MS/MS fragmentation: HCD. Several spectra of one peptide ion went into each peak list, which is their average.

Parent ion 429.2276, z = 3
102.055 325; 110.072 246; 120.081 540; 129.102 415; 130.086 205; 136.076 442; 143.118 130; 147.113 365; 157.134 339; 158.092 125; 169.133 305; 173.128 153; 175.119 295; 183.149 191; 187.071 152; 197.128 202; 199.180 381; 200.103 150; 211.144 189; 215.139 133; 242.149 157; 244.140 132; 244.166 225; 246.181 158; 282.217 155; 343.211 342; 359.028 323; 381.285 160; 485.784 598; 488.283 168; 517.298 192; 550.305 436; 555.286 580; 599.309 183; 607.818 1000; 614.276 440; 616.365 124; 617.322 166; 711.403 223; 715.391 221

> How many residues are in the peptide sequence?
It has 11 residues.

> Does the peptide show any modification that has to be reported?
Yes, the peptide bears deamidation on N2 and carbamidomethylation on C10.

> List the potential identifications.
1) AN[+0.9840]EVRPVLAC[+57.0215]R [secure, 99%]

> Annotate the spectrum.
607.818 y10^2+; 485.784 y8^2+; 550.305 y9^2+; 102.055 E immonium; 175.119 y1; 715.391 y6; 599.309 y10-17^2+; 187.071 b2; 158.092 y1-17

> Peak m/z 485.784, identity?
Ion: y8^2+. m/z: 485.784. Corresponds to the last 8 residues (VRPVLACR), charge 2+.

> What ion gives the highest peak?
That's y10^2+ at m/z 607.818, in other words the last 10 residues (NEVRPVLACR), charge 2+.